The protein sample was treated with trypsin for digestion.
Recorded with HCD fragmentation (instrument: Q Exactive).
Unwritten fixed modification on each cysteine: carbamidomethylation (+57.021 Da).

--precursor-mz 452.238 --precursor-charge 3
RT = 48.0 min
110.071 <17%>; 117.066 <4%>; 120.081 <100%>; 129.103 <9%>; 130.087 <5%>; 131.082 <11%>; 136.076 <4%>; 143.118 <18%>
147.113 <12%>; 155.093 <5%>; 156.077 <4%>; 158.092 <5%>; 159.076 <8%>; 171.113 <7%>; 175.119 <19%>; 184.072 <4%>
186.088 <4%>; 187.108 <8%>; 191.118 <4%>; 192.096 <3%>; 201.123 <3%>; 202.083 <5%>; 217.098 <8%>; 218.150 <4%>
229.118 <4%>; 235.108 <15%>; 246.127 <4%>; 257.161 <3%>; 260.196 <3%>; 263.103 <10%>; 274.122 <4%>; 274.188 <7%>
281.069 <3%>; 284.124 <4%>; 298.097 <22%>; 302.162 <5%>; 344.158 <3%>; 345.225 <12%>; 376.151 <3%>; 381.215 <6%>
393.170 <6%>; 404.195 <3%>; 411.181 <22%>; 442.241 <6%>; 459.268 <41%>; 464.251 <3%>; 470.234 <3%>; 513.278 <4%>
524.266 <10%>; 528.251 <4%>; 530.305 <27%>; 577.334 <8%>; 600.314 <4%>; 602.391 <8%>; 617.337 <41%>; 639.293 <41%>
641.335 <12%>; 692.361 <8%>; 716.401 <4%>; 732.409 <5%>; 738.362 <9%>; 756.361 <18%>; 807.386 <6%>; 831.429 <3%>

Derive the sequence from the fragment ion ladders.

Precursor m/z 452.238, charge 3+, neutral mass 1353.692 Da.

y fragments, read from the C-terminus, starting with one water and one proton (19.018):
y1 175.119: +156.101 = R
y2 274.188: +99.069 = V
y3 345.225: +71.037 = A
y4 459.268: +114.043 = N
y5 530.305: +71.037 = A
y6 617.337: +87.032 = S
y7 716.401: +99.064 = V
y8 831.429: +115.028 = D
Taking the last y ion from MH+ leaves 523.27 = a gap, not read here

b series, read from the N-terminus, starting from a proton (1.007):
b2 298.097: +297.090 = possibly C(+57.02) + H
b3 411.181: +113.084 = L/I
b4 524.266: +113.085 = L/I
b5 639.293: +115.027 = D
b6 738.362: +99.069 = V

The steps fix <gap 297.090>LLDVSANAVR, where a mass stands for residues that they leave open. L = Leu or Ile.

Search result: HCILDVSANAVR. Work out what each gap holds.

Gap 297.090 -> HC(+57.02) (297.090)
Calculated mass 1353.682 Da; observed 1353.692 Da.

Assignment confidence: 99%
Peak annotations: 110.071 -> imm. H; 131.082 -> internal SA-CO; 143.118 -> internal AV-CO; 158.092 -> y1-NH3; 159.076 -> internal SA; 171.113 -> internal AV; 175.119 -> y1; 186.088 -> internal AN; 187.108 -> internal VS; 201.123 -> internal LD-CO; 229.118 -> internal LD; 246.127 -> internal CI-CO; 257.161 -> y2-NH3; 274.122 -> internal CI; 274.188 -> y2; 298.097 -> b2; 344.158 -> internal SANA; 345.225 -> y3; 393.170 -> b3-H2O; 404.195 -> b7-H2O(2+); 411.181 -> b3; 442.241 -> y4-NH3; 459.268 -> y4; 464.251 -> y9-NH3(2+); 513.278 -> y5-NH3; 524.266 -> b4; 530.305 -> y5; 600.314 -> y6-NH3; 617.337 -> y6; 639.293 -> b5; 716.401 -> y7; 738.362 -> b6; 807.386 -> b7-H2O; 831.429 -> y8